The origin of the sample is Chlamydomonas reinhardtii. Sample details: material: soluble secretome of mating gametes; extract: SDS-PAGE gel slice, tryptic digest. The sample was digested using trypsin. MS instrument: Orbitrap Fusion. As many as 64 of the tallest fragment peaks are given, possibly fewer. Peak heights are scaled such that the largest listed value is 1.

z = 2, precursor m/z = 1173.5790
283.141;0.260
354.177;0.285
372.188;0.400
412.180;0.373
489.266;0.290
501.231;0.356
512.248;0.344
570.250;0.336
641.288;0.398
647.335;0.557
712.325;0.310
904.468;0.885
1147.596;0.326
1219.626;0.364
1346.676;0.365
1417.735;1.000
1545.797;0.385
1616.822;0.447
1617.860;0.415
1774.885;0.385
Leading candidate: AAESAAASAAQAQATAASAVSAVQDK 90%
PTMs: none
Formula: C95H160N30O39
Calculated mass: 2345.1459 Da
Protein match: ADP-ribosylglycohydrolase (CHLRE_11g477950v5, A0A2K3D8I0)
Position in protein: 438-463
Species: Chlamydomonas reinhardtii
Matched peaks: y15 (1417.74), y9 (904.47), y6 (647.34), y17 (1616.82), y3-H2O (372.19), b8-H2O (641.29), y19 (1774.89), y16 (1545.80), b5-H2O (412.18), y14 (1346.68), b6 (501.23), y12 (1147.60), b9-H2O (712.33), y4 (489.27)